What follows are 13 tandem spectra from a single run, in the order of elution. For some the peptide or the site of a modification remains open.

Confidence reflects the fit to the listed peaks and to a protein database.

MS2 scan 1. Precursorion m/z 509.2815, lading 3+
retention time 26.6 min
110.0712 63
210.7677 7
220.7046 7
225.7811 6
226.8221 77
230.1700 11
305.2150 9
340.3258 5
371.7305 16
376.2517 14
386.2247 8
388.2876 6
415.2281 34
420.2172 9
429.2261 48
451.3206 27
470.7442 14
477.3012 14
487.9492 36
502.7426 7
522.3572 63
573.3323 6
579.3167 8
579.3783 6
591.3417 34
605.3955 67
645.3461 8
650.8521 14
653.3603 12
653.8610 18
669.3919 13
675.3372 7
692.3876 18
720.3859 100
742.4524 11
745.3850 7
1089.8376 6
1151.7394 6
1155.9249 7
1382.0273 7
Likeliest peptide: (tmtpro)-ATNEHM(ox)AK(tmtpro)
Reliability: firm
PTMs: a TMTpro tag on the N-terminus, oxidation on M6 and a TMTpro tag on K8; Molecular formula: C52[13C]14H110N14[15N]4O20S; Calculated monoisotopic mass: 1524.8216 Da
Identified fragments: 110.0712 -> immonium H | 305.2150 -> intact tag | 376.2517 -> b1 | 420.2172 -> b5-H2O++ | 429.2261 -> b5++ | 451.3206 -> y1 | 477.3012 -> b2 | 487.9492 -> parent-CH4SO+++ | 502.7426 -> b6++ | 522.3572 -> y2 | 573.3323 -> b3-H2O | 591.3417 -> b3 | 605.3955 -> y3-CH4SO | 669.3919 -> y3 | 692.3876 -> a4 | 720.3859 -> b4 | 742.4524 -> y4-CH4SO

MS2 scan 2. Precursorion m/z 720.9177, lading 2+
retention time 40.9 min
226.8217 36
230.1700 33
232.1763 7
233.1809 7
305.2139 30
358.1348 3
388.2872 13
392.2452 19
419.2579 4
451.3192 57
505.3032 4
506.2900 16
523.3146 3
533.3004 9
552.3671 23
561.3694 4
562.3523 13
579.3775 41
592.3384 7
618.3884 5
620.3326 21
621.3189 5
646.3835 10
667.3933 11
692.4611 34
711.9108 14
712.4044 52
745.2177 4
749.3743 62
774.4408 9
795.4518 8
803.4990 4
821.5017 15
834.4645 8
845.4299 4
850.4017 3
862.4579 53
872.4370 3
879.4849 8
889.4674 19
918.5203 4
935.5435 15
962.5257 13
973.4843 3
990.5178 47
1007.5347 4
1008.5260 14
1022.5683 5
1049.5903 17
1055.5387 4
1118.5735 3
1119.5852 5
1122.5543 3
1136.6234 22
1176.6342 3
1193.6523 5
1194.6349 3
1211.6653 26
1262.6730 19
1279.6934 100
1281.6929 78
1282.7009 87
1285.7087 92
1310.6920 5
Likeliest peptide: (tmtpro)-SNNELQK(tmtpro)
Reliability: good
PTMs: a TMTpro tag on the N-terminus and a TMTpro tag on K7; Molecular formula: C49[13C]14H107N13[15N]4O20; Calculated monoisotopic mass: 1439.8229 Da
Identified fragments: 305.2139 -> intact tag | 358.1348 -> internal-NNE | 392.2452 -> b1 | 451.3192 -> y1 | 506.2900 -> b2 | 561.3694 -> y2-H2O | 562.3523 -> y2-NH3 | 579.3775 -> y2 | 592.3384 -> a3 | 620.3326 -> b3 | 692.4611 -> y3 | 711.9108 -> parent-H2O++ | 712.4044 -> parent-NH3++ | 749.3743 -> b4 | 803.4990 -> y4-H2O | 821.5017 -> y4 | 834.4645 -> a5 | 845.4299 -> b5-NH3 | 862.4579 -> b5 | 918.5203 -> y5-NH3 | 935.5435 -> y5 | 962.5257 -> a6 | 973.4843 -> b6-NH3 | 990.5178 -> b6 | 1049.5903 -> y6
Likely interfering peptide: (tmtpro)-NNLQDTK(tmtpro) (2+), giving 533.3004 -> b2 | 552.3671 -> y2 | 646.3835 -> b3 | 667.3933 -> y3 | 774.4408 -> b4 | 795.4518 -> y4 | 889.4674 -> b5

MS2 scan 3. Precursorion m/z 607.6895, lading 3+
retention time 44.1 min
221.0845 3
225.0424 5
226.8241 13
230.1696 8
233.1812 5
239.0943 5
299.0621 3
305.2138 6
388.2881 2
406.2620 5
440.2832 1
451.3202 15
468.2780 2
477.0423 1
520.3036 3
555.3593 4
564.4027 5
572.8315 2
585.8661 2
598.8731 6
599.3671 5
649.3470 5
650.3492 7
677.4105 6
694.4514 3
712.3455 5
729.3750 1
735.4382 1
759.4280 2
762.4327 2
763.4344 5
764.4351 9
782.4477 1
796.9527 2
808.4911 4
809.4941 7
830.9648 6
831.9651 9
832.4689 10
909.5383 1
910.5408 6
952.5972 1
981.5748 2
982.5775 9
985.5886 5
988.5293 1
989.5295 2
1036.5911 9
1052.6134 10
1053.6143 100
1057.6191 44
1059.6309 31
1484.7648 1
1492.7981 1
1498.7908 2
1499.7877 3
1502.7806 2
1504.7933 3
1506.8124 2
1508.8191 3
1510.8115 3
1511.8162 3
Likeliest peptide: (tmtpro)-YEDK(tmtpro)PEK(tmtpro)
Reliability: tentative
Identified fragments: 305.2138 -> intact tag | 440.2832 -> a1 | 451.3202 -> y1 | 468.2780 -> b1 | 555.3593 -> y4++ | 572.8315 -> b4++ | 677.4105 -> y3 | 712.3455 -> b3

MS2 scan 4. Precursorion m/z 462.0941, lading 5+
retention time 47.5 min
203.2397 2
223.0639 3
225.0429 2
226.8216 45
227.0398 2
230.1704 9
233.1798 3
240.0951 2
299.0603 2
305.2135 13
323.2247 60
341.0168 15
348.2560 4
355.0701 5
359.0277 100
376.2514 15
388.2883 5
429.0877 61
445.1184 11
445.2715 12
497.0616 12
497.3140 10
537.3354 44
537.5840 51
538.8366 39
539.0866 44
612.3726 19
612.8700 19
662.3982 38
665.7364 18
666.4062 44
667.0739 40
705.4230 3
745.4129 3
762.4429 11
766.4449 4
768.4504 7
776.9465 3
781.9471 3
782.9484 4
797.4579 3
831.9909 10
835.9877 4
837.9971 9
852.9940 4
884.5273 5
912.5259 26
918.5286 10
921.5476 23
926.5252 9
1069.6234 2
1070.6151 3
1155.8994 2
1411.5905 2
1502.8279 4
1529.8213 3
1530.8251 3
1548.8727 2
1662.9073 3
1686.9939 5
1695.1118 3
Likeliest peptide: unidentified

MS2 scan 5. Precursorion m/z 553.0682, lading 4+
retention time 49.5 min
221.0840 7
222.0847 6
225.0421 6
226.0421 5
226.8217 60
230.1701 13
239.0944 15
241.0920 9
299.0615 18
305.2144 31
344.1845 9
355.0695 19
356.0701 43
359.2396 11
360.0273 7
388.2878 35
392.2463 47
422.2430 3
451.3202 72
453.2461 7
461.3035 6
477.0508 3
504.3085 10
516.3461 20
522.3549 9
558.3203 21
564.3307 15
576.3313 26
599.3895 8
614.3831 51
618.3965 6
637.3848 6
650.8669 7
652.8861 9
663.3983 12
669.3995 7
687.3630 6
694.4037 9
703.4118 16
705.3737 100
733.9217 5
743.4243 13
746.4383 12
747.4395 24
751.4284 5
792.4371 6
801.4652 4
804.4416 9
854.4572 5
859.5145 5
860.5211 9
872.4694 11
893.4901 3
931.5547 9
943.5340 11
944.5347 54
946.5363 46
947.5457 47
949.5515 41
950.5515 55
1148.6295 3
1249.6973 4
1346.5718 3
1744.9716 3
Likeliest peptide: (tmtpro)-SPSEVTK(tmtpro)EEYK(tmtpro)
Reliability: firm
PTMs: a TMTpro tag on the N-terminus, a TMTpro tag on K7 and a TMTpro tag on K11; Molecular formula: C80[13C]21H164N16[15N]6O31; Calculated monoisotopic mass: 2208.2459 Da
Identified fragments: 305.2144 -> intact tag | 392.2463 -> b1 | 451.3202 -> y1 | 461.3035 -> a2 | 558.3203 -> b3-H2O | 576.3313 -> b3 | 614.3831 -> y2 | 652.8861 -> y5++ | 663.3983 -> internal-TK(tmtpro)E | 669.3995 -> b7++ | 687.3630 -> b4-H2O | 694.4037 -> y6-H2O++ | 703.4118 -> y6++ | 705.3737 -> b4 | 733.9217 -> b8++ | 743.4243 -> y3 | 792.4371 -> internal-TK(tmtpro)EE | 804.4416 -> b5 | 854.4572 -> y4-H2O | 872.4694 -> y4

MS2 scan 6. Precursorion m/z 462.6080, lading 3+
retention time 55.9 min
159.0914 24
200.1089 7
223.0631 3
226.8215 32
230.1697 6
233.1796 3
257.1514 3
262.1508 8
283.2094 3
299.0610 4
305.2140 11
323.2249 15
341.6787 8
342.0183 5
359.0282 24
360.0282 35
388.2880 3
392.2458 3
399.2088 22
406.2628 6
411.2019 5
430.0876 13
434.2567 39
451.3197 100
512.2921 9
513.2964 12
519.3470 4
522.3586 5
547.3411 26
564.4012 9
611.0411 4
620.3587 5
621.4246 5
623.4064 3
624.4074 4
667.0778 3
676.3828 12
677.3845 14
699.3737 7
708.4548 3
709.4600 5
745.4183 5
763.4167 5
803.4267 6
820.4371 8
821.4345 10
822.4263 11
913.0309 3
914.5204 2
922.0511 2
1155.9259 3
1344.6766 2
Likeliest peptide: unassigned

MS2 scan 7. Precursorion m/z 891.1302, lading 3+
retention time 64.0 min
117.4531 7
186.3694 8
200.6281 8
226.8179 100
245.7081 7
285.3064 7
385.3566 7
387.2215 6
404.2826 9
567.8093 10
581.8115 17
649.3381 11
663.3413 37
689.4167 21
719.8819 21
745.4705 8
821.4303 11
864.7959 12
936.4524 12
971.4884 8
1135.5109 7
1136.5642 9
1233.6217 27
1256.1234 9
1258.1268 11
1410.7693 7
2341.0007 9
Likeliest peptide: (tmtpro)-RQQTQSEYLPSIDINAQYGR
Reliability: good
PTMs: a TMTpro tag on the N-terminus; Molecular formula: C109[13C]7H184N32[15N]2O38; Calculated monoisotopic mass: 2670.3686 Da
Identified fragments: 581.8115 -> b7++ | 663.3413 -> b8++ | 719.8819 -> b9++ | 821.4303 -> y7 | 936.4524 -> y8 | 1136.5642 -> y10 | 1233.6217 -> y11

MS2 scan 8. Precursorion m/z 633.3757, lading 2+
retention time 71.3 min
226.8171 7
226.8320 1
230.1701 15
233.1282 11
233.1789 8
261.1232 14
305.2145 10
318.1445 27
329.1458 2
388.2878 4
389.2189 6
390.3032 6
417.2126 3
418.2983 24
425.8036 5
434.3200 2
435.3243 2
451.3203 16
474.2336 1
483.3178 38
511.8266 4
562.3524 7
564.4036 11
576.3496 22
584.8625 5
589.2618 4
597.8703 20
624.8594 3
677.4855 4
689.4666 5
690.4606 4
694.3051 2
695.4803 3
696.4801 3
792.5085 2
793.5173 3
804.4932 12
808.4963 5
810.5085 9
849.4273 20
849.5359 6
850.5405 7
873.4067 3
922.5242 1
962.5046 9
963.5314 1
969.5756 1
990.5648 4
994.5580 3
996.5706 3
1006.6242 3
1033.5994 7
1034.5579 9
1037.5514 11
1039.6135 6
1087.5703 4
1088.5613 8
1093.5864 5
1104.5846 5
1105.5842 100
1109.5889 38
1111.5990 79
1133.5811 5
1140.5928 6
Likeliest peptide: unidentified

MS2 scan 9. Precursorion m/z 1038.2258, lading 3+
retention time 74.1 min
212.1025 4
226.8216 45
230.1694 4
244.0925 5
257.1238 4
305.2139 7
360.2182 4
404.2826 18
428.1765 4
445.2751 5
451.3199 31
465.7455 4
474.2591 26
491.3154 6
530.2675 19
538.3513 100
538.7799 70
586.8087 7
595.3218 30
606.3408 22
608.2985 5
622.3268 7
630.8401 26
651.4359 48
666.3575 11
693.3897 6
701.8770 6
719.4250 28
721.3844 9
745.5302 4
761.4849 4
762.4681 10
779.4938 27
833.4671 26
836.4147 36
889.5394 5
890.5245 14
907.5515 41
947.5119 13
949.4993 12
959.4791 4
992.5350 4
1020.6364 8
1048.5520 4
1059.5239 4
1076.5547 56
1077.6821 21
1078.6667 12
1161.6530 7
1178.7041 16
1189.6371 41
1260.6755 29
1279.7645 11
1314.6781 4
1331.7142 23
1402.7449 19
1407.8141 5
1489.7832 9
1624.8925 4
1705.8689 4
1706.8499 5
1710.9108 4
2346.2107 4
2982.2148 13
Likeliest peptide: (tmtpro)-VSDLNNEIAAASSEQTTGIQQISK(tmtpro)
Reliability: firm
PTMs: a TMTpro tag on the N-terminus and a TMTpro tag on K24; Molecular formula: C119[13C]14H224N32[15N]4O48; Calculated monoisotopic mass: 3111.6545 Da
Identified fragments: 244.0925 -> internal-NE | 257.1238 -> internal-QQ | 305.2139 -> intact tag | 404.2826 -> b1 | 445.2751 -> y5-H2O++ | 451.3199 -> y1 | 491.3154 -> b2 | 538.3513 -> y2 | 606.3408 -> b3 | 651.4359 -> y3 | 719.4250 -> b4 | 761.4849 -> y4-H2O | 762.4681 -> y4-NH3 | 779.4938 -> y4 | 833.4671 -> b5 | 889.5394 -> y5-H2O | 890.5245 -> y5-NH3 | 907.5515 -> y5 | 947.5119 -> b6 | 1020.6364 -> y6 | 1048.5520 -> a7 | 1059.5239 -> b7-NH3 | 1076.5547 -> b7 | 1178.7041 -> y8 | 1189.6371 -> b8 | 1260.6755 -> b9 | 1279.7645 -> y9 | 1314.6781 -> b10-NH3 | 1331.7142 -> b10 | 1402.7449 -> b11 | 1407.8141 -> y10 | 1489.7832 -> b12 | 1705.8689 -> b14 | 1710.9108 -> y13

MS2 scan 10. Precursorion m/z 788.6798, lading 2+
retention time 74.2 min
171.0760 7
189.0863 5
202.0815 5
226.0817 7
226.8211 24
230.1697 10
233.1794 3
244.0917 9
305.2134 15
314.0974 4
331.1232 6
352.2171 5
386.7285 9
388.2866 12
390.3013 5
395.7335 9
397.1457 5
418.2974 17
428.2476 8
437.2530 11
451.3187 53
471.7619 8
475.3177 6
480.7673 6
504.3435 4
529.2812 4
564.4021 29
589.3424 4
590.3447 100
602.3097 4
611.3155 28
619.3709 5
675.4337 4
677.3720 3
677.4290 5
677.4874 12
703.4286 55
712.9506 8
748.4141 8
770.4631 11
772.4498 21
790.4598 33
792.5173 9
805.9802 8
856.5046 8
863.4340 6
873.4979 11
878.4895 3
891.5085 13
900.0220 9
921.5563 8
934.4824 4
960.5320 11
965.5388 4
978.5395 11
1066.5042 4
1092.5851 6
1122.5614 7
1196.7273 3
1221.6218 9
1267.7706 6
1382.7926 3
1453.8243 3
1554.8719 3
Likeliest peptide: unknown

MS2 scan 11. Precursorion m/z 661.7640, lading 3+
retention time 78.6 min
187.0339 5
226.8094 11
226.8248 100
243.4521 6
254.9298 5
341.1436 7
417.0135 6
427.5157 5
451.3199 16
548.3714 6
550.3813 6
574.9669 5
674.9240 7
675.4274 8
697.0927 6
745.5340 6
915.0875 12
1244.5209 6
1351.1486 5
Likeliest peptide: unknown

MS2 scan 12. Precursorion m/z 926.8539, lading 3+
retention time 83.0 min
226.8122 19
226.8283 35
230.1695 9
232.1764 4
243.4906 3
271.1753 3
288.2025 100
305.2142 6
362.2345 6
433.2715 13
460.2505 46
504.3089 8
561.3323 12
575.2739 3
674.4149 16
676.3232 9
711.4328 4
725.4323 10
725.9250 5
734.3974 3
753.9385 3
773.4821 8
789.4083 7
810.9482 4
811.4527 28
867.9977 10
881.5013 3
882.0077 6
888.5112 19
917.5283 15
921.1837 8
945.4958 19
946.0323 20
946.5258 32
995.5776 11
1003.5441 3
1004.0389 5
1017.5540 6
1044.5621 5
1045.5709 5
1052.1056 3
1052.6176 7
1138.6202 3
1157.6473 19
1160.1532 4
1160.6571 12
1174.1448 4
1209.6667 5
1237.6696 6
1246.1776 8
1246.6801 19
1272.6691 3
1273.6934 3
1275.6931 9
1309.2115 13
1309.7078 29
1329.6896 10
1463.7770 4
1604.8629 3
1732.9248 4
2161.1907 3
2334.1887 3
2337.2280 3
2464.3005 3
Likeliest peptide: (tmtpro)-GAAGIVDEK(tmtpro)GDLVGVITDGDIR
Reliability: firm
PTMs: a TMTpro tag on the N-terminus and a TMTpro tag on K9; Molecular formula: C108[13C]14H206N28[15N]4O40; Calculated monoisotopic mass: 2777.5420 Da
Identified fragments: 271.1753 -> y2-NH3 | 288.2025 -> y2 | 305.2142 -> intact tag | 362.2345 -> b1 | 433.2715 -> b2 | 460.2505 -> y4 | 504.3089 -> b3 | 561.3323 -> b4 | 575.2739 -> y5 | 674.4149 -> b5 | 676.3232 -> y6 | 725.4323 -> b9++ | 734.3974 -> internal-DEK(tmtpro)G | 753.9385 -> b10++ | 773.4821 -> b6 | 789.4083 -> y7 | 811.4527 -> b11++ | 867.9977 -> b12++ | 881.5013 -> y14++ | 882.0077 -> y14++ 13C | 888.5112 -> b7 | 917.5283 -> b13++ | 921.1837 -> parent-NH3+++ | 945.4958 -> y9 | 946.0323 -> b14++ | 946.5258 -> b14++ 13C | 995.5776 -> b15++ | 1003.5441 -> y16++ | 1004.0389 -> y16++ 13C | 1017.5540 -> b8 | 1044.5621 -> y10 | 1045.5709 -> y10 13C | 1052.1056 -> b16++ | 1157.6473 -> y11 | 1160.1532 -> b18++ | 1237.6696 -> b20-NH3++ | 1246.1776 -> b20++ | 1246.6801 -> b20++ 13C | 1272.6691 -> y12 | 1329.6896 -> y13 | 1604.8629 -> b11-NH3

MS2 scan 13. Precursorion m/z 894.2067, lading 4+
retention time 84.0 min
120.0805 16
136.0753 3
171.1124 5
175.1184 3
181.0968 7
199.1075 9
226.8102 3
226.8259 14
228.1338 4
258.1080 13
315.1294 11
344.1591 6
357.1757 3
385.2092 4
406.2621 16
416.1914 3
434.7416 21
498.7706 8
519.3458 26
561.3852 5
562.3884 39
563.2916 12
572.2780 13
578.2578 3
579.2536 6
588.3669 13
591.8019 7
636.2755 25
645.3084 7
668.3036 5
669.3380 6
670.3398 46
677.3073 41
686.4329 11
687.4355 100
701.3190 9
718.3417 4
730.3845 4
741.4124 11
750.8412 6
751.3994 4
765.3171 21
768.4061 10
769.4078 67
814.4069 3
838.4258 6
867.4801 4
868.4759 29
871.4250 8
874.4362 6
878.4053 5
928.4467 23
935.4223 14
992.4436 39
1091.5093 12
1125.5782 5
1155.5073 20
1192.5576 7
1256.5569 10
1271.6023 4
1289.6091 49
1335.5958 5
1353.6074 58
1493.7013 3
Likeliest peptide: (tmtpro)-QFEEITPGMEK(tmtpro)DDVLDLMGSPTQTQR
Reliability: tentative
Identified fragments: 120.0805 -> immonium F | 175.1184 -> y1 | 357.1757 -> y6-NH3++ | 730.3845 -> y6 | 838.4258 -> b4 | 874.4362 -> y8

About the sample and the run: Sample organism: Bdellovibrio bacteriovorus HD100. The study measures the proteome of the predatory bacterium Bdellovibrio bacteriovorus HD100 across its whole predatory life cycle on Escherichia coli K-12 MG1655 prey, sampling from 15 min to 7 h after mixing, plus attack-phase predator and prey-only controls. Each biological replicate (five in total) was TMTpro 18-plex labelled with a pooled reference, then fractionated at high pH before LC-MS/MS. The sample: strain: HD100 and K-12 MG1655; material: cell pellet; genotype: wild type; medium: Ca/HEPES buffer. Proteins were proteolysed with trypsin. Recorded on Orbitrap Fusion Lumos.